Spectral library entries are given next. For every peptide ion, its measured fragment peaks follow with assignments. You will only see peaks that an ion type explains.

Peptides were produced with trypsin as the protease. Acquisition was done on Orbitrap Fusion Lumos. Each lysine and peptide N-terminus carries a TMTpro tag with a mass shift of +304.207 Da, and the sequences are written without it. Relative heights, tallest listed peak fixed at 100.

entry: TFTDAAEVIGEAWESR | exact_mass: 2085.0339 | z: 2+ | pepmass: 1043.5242
peak_mz & I % & Annotation \\
1680.787 & 44 & y15 \\
1432.670 & 38 & y13 \\
1317.645 & 100 & y12 \\
1139.591 & 46 & b8 \\
1046.531 & 38 & y9 \\
1040.523 & 68 & b7 \\
1034.527 & 47 & parent-H2O^2 \\
834.371 & 36 & y7 \\
769.405 & 82 & b4 \\
654.378 & 25 & b3 \\
648.309 & 62 & y5 \\
406.263 & 56 & b1 \\
262.149 & 22 & y2 \\
ID confidence: 99%

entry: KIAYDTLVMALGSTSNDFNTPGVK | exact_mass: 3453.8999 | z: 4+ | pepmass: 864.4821
peak_mz & I % & Annotation \\
1715.006 & 2 & b10 \\
1512.926 & 5 & b8 \\
1413.845 & 4 & b7 \\
1199.726 & 3 & b5 \\
1066.623 & 2 & y7 \\
943.057 & 9 & b12^2 \\
921.640 & 3 & b3 \\
919.548 & 6 & y6 \\
914.547 & 9 & b11^2 \\
902.527 & 4 & y6-NH3 \\
901.548 & 3 & y6-H2O \\
858.004 & 58 & b10^2 \\
822.486 & 53 & b9^2 \\
805.508 & 11 & y5 \\
756.966 & 100 & b8^2 \\
707.432 & 79 & b7^2 \\
704.461 & 97 & y4 \\
698.427 & 10 & b7-H2O^2 \\
650.890 & 33 & b6^2 \\
641.885 & 6 & b6-H2O^2 \\
607.408 & 21 & y3 \\
600.366 & 21 & b5^2 \\
550.387 & 10 & y2 \\
542.854 & 3 & b4^2 \\
461.322 & 5 & b3^2 \\
451.319 & 40 & y1 \\
451.276 & 3 & y6-H2O^2 \\
418.155 & 2 & internal TSND \\
403.257 & 5 & y5^2 \\
394.253 & 3 & y5-H2O^2 \\
363.164 & 4 & internal FNT \\
352.734 & 25 & y4^2 \\
317.109 & 3 & internal SND \\
305.215 & 2 & whole tag \\
216.097 & 7 & internal NT \\
155.081 & 5 & internal PG \\
ID confidence: 99%

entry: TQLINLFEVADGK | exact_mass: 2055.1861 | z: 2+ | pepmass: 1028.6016
peak_mz & I % & Annotation \\
1548.860 & 32 & b11 \\
1362.794 & 24 & b9 \\
1296.717 & 34 & y9 \\
1263.720 & 41 & b8 \\
1134.687 & 25 & b7 \\
1069.583 & 43 & y7 \\
1020.090 & 25 & parent-NH3^2 \\
987.614 & 49 & b6 \\
922.510 & 34 & y6 \\
874.529 & 54 & b5 \\
793.478 & 26 & y5 \\
760.488 & 58 & b4 \\
694.403 & 63 & y4 \\
647.407 & 80 & b3 \\
623.368 & 31 & y3 \\
534.320 & 42 & b2 \\
516.309 & 18 & b2-H2O \\
508.341 & 100 & y2 \\
451.319 & 33 & y1 \\
ID confidence: 99%

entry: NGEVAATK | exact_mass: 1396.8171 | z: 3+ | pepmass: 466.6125
peak_mz & I % & Annotation \\
846.464 & 1 & b6 \\
775.424 & 12 & b5 \\
747.431 & 1 & a5 \\
704.389 & 35 & b4 \\
694.441 & 7 & y4 \\
676.432 & 5 & y4-H2O \\
676.394 & 3 & a4 \\
623.404 & 17 & y3 \\
605.390 & 8 & y3-H2O \\
605.321 & 100 & b3 \\
588.295 & 2 & b3-NH3 \\
577.326 & 11 & a3 \\
552.367 & 32 & y2 \\
534.356 & 2 & y2-H2O \\
476.278 & 17 & b2 \\
451.319 & 32 & y1 \\
419.257 & 6 & b1 \\
338.720 & 4 & y4-H2O^2 \\
305.214 & 5 & whole tag \\
303.201 & 6 & y3-H2O^2 \\
276.687 & 5 & y2^2 \\
267.681 & 2 & y2-H2O^2 \\
ID confidence: 99%